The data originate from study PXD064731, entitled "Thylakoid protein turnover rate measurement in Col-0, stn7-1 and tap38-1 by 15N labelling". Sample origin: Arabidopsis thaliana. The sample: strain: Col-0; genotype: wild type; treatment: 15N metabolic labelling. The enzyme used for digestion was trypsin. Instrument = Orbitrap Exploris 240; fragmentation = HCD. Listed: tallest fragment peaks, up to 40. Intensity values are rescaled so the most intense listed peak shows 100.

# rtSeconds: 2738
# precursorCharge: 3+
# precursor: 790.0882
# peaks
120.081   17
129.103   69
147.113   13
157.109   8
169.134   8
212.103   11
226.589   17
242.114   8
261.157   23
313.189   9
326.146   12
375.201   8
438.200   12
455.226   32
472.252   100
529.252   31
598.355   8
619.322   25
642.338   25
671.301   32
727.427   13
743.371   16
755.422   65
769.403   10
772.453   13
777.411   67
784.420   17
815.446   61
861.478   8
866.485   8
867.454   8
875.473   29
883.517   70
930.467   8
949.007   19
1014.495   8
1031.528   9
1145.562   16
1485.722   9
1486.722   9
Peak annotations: y1 +K = 147.11 | y2 +N = 261.16 | y3 +N = 375.20 | y4 +P = 472.25 | y5 +F = 619.32 | y7 +PV = 815.45 | y8 +D = 930.47 | y9 +T = 1031.53 | y10 +N = 1145.56 | y14 = 1485.72 | y14++ = 743.37 | b4 = 529.25 | b5 +I = 642.34 | b6 +I = 755.42 | b7 +K = 883.52 | b14++ = 777.41 | b16++ +PV = 875.47 | b17++ +F = 949.01 | y1-H2O = 129.10 | y4-NH3 = 455.23 | y9-NH3 = 1014.50 | b7-NH3 = 866.49 | a6 = 727.43 | p-NH3+++ = 784.42 | int. PN = 212.10 | int. PGS = 242.11 | int. PNN = 326.15 | immonium F = 120.08 | y14 isotope = 1486.72
Best candidate: RWADIIKPGSVNTDPVFPNNK
Probability correct: 99%
Modified residues: none | Molecular formula: C107H166N30O31 | Theoretical neutral mass: 2367.2335 Da | Mass error: +3.9 ppm | Share of listed intensity explained: 86% | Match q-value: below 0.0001 | Neutral mass: 2367.243 Da